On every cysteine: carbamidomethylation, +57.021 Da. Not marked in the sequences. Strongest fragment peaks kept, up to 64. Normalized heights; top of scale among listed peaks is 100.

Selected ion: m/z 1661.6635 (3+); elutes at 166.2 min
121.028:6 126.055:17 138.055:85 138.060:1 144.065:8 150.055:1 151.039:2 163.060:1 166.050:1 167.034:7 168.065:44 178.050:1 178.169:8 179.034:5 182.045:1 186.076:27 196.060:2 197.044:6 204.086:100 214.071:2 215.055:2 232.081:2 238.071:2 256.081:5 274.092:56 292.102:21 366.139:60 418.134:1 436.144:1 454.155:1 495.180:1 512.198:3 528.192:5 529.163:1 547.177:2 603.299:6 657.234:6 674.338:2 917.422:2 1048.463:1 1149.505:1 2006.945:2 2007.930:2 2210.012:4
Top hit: AVISMLNETMNEAPEETK plus an N-glycan near 2976 Da; its composition is open, 90%
Assignments:
ox HexNAc fragment	138.055
ox HexNAc fragment	144.065
ox HexNAc-2H2O	168.065
ox HexNAc-H2O	186.076
ox HexNAc	204.086
ox NeuAc-H2O	274.092
ox NeuAc	292.102
ox HexHexNAc	366.139
ox Hex2HexNAc	528.192
y5	603.299
ox HexHexNAcNeuAc	657.234
y6	674.338
y8	917.422
y9	1048.463
y10	1149.505
Y0	2006.945
Y1	2210.012

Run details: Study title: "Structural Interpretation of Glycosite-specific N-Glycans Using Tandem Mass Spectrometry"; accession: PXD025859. Enzymatic digestion was performed using trypsin. How were the spectra acquired? On Orbitrap Fusion Lumos, using HCD.